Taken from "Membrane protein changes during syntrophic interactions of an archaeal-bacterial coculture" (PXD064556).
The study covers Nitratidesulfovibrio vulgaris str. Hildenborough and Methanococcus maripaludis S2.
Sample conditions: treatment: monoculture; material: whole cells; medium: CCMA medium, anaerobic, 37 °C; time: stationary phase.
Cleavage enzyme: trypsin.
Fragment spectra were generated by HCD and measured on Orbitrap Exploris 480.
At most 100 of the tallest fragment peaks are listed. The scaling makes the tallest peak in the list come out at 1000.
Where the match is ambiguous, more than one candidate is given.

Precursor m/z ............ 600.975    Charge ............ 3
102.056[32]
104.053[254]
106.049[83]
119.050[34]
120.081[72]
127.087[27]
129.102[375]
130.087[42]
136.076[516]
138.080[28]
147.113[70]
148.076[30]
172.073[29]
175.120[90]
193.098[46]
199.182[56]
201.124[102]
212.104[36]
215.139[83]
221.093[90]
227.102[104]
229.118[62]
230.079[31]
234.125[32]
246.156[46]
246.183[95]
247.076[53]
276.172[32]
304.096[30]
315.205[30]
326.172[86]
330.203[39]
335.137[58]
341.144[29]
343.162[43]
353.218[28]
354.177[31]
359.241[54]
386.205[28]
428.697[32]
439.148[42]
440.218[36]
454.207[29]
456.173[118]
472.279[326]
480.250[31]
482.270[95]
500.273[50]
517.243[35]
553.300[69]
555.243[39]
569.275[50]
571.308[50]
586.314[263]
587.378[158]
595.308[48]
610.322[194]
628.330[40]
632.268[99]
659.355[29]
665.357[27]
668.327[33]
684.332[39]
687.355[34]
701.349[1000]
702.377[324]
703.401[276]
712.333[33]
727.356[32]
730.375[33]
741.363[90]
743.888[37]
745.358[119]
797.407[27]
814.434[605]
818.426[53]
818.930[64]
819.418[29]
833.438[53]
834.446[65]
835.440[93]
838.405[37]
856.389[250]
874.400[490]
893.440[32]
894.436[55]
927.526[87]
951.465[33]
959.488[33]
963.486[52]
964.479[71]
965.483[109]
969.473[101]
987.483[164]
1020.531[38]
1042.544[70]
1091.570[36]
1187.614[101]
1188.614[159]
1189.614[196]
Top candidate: ELKEAGMDLIDNPEVK
P(correct): 99%
Backbone bonds with an ion: 11 of 15
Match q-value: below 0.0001
Species: Methanococcus maripaludis
Residues the ladder does not order: E1-E4, P13-E14
Explained peaks:
102.056 → a1
104.053 → imm(M)
129.102 → y1-18
130.087 → y1-17
147.113 → y1
201.124 → internal-DL-28
212.104 → internal-NP
215.139 → a2
227.102 → internal-PE
229.118 → internal-DL
230.079 → internal-DN
246.183 → y2
247.076 → internal-MD
304.096 → internal-GMD
326.172 → internal-PEV
341.144 → internal-NPE
343.162 → internal-IDN
353.218 → b3-18
386.205 → internal-KEAG
428.697 → b8-18^2
440.218 → internal-IDNP
456.173 → internal-DNPE
472.279 → y4
500.273 → b4
553.300 → b5-18
571.308 → b5
586.314 → y5
595.308 → precursor-17^3
610.322 → b6-18
628.330 → b6
701.349 → y6
741.363 → b7-18
797.407 → y7-17
814.434 → y7
856.389 → b8-18
874.400 → b8
927.526 → y8
959.488 → a9
969.473 → b9-18
987.483 → b9
1042.544 → y9